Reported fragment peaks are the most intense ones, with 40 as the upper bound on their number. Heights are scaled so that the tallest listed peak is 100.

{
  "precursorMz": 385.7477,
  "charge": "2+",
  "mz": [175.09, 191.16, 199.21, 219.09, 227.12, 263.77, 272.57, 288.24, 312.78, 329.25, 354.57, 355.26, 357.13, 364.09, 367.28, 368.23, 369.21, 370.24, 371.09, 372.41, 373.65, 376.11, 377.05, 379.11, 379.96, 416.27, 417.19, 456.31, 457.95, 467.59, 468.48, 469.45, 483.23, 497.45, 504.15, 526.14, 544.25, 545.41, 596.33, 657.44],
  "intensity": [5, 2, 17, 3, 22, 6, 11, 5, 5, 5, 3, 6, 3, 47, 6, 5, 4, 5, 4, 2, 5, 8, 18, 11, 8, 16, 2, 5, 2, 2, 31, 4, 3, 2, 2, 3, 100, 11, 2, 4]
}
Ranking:
#1 LLQVAAR (less likely, 35%)
#2 LIANAIR (less likely, 20%)
#3 LP[Oxidation]AGIKR (less likely, 5%)
The evidence is split between these peptides.
Precursor neutral mass: 769.481 Da
Ions assigned for the leading candidate: 544.25 y5, 227.12 b2, 377.05 parent-H2O 2+, 199.21 a2, 416.27 y4, 272.57 y5 2+, 545.41 y5 13C, 355.26 b3, 175.09 y1, 657.44 y6, 596.33 b6, 417.19 y4 13C

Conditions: Taxonomy: Homo sapiens. Sample details: strain: BT474; material: isolated integrin-associated adhesion complexes. The instrument was LTQ FT. Fragment m/z values are accurate only to about 0.5.